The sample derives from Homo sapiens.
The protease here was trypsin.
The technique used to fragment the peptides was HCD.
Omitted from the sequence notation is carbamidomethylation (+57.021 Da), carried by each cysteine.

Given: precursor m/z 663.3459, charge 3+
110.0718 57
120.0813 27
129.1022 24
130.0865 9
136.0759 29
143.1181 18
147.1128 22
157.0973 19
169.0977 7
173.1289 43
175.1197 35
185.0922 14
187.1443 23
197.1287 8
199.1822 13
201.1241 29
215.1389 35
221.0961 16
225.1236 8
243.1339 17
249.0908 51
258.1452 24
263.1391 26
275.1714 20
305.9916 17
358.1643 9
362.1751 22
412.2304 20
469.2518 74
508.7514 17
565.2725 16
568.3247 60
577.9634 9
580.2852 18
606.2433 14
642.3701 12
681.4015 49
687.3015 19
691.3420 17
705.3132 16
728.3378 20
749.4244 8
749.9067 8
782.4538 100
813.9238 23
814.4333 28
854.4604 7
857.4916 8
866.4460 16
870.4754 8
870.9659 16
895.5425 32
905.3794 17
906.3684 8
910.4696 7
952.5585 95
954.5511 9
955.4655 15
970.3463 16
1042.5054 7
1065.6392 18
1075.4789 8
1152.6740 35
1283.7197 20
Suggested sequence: M[Oxidation]TIEDVMSLGITLVGHQK
Posterior probability: 0.99
Modified residues: oxidation on M1
Elemental formula: C85H146N22O28S2
Precursor mass error: +2.0 ppm
Taxon: Homo sapiens
Precursor neutral mass: 1987.016 Da
Order not fixed by the main ion series: M1-T2, E4-D5
Fragment matches: H immonium = 110.0718; y1-H2O = 129.1022; y1-NH3 = 130.0865; y1 = 147.1128; int VG = 157.0973; int SL-CO = 173.1289; b2-CH4SO = 185.0922; int TI-CO = 187.1443; int TI-H2O = 197.1287; int SL = 201.1241; int TI = 215.1389; a2 = 221.0961; int IE-H2O = 225.1236; int IE = 243.1339; b2 = 249.0908; y2-NH3 = 258.1452; y2 = 275.1714; int IED = 358.1643; b3 = 362.1751; y3 = 412.2304; y4 = 469.2518; y5 = 568.3247; b5 = 606.2433; y6 = 681.4015; b6-H2O = 687.3015; b6 = 705.3132; y7 = 782.4538; y15²⁺ = 813.9238; y16²⁺ = 870.4754; y8 = 895.5425; b8-H2O = 905.3794; y9 = 952.5585; y10 = 1065.6392; b10-H2O = 1075.4789; y11 = 1152.6740; y12 = 1283.7197